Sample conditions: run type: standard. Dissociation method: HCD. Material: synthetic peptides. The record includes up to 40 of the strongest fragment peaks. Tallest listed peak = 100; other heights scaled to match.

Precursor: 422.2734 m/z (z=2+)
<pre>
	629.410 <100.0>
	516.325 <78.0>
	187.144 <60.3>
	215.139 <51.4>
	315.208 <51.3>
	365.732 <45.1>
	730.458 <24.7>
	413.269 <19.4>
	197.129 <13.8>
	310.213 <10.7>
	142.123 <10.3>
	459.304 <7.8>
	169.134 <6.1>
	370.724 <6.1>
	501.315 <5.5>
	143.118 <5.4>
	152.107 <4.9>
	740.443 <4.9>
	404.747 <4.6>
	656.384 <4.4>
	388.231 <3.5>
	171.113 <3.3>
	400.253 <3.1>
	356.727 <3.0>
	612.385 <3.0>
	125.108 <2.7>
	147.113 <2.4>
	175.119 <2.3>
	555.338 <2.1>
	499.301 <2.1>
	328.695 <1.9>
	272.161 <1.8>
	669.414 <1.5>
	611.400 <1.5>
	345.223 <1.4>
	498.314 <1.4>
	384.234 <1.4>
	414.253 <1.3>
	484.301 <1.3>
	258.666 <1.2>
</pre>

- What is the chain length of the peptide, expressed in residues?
  It has 8 residues.

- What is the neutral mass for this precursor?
  The expression (m/z − 1.00728) × 2 evaluates to 842.532 Da.

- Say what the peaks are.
  y1 at 147.11; y4 at 459.30; y5 at 516.33; y5^2 at 258.67; y6 at 629.41; y6^2 at 315.21; y7 at 730.46; y7^2 at 365.73; b2 at 215.14; y5-NH3 at 499.30; y6-NH3 at 612.39; y7-H2O^2 at 356.73; b2-H2O at 197.13; b3-H2O at 310.21; a2 at 187.14; p-H2O^2 at 413.27; internal LG-CO at 143.12; internal LG at 171.11; internal TLG at 272.16; internal LGGR at 384.23

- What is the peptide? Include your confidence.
    LTLGGRVK	secure, 99%

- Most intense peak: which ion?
  m/z 629.410: y6, the last 6 residues (LGGRVK), charge 1+.

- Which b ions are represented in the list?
  b2.

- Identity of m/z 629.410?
  What appears at m/z 629.410 is y6, namely the last 6 residues (LGGRVK), charge 1+.

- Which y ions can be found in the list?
  y1, y4, y5, y6 and y7.